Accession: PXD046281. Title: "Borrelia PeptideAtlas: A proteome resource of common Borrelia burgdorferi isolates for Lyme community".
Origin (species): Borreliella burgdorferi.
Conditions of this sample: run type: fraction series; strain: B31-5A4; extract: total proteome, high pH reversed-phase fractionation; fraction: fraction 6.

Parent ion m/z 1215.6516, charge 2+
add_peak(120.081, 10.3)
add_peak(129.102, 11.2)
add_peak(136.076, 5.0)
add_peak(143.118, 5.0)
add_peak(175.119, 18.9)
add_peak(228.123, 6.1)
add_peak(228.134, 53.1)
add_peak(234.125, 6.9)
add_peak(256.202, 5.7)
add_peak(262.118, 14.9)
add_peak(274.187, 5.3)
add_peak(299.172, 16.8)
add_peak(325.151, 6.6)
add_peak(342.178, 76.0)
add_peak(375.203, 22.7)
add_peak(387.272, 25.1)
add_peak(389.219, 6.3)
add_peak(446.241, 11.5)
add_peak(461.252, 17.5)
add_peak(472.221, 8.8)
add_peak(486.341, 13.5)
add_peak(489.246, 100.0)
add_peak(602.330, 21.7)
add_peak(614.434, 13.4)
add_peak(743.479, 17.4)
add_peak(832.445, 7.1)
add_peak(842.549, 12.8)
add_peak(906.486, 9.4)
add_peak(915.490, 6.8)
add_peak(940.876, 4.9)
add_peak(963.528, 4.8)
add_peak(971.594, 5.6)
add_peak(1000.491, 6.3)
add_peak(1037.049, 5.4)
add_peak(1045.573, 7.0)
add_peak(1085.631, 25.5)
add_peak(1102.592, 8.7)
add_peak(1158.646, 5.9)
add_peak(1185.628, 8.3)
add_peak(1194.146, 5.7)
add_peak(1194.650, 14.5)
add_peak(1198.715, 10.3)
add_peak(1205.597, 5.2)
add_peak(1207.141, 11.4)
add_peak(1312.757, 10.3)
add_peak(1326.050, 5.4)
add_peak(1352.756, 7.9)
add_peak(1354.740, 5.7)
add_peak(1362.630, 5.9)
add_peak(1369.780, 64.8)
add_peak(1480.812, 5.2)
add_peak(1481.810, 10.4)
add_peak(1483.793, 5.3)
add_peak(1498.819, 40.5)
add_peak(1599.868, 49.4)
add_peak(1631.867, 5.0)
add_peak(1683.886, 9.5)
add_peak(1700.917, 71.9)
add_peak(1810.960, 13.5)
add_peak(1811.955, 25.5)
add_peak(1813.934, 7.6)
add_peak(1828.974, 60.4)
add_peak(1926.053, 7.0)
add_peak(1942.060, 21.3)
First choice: (+42.01)-AIN(+0.98)FIQTTEGNLNEVEKVLVR
ID confidence: 0.99
Modifications: acetylation on the N-terminus and deamidation on N3 | Molecular formula: C107H176N28O36 | Calculated monoisotopic mass: 2429.2802 Da | Error: +3.5 ppm | Share of listed intensity explained: 65% | Backbone bonds with an ion: 18 of 20 | Residues whose order the peaks leave open: A1-I2, N3-F4
Peak identities: Imm-F 120.081 | y1 175.119 | internal NL 228.134 | y2 274.187 | internal NLN 342.178 | y3 387.272 | internal FIQ 389.219 | y4 486.341 | y5 614.434 | y6 743.479 | y7 842.549 | y16-NH3^2 906.486 | y8 971.594 | y9 1085.631 | y19^2 1102.592 | y10 1198.715 | parent-NH3^2 1207.141 | y11 1312.757 | y12-NH3 1352.756 | y12 1369.780 | y13-H2O 1480.812 | y13-NH3 1481.810 | y13 1498.819 | y14 1599.868 | y15-NH3 1683.886 | y15 1700.917 | y16-H2O 1810.960 | y16-NH3 1811.955 | y16 1828.974 | y17 1942.060